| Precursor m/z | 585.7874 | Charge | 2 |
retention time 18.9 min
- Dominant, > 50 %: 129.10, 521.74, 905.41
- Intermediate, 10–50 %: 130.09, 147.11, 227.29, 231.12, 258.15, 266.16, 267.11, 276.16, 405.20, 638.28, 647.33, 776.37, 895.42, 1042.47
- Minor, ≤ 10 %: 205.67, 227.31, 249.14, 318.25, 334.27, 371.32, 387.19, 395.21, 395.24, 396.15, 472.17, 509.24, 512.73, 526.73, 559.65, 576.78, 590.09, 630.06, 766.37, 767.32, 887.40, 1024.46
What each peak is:
y1 147.11
y2 276.16
y3 405.20
y5 647.33
y6 776.37
y7 905.41
y8 1042.47
y8++ 521.74
b2 266.16
b3 395.21
b6 766.37
b7 895.42
b8 1024.46
b8++ 512.73
y1-H2O 129.10
y1-NH3 130.09
y2-H2O 258.15
y3-H2O 387.19
y7-H2O 887.40
b2-NH3 249.14
p-H2O++ 576.78
HE internal 267.11
HEE internal 396.15
HEEL internal 509.24
Ranking: {"KHEELEEEK": 0.99}
Modifications: none; Chemical formula: C49H79N13O20; Monoisotopic mass: 1169.5564 Da; Matched intensity: 75%; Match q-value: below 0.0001

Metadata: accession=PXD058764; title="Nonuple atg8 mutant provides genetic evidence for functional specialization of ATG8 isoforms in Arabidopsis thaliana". This one is from Arabidopsis thaliana. Recorded for this sample: strain: Col-0; material: seedlings, 7-day-old; extract: streptavidin pull-down of biotinylated proteins, on-bead trypsin digest. Proteolytic enzyme: trypsin. Mass spectrometer Orbitrap Exploris 480, fragmentation HCD.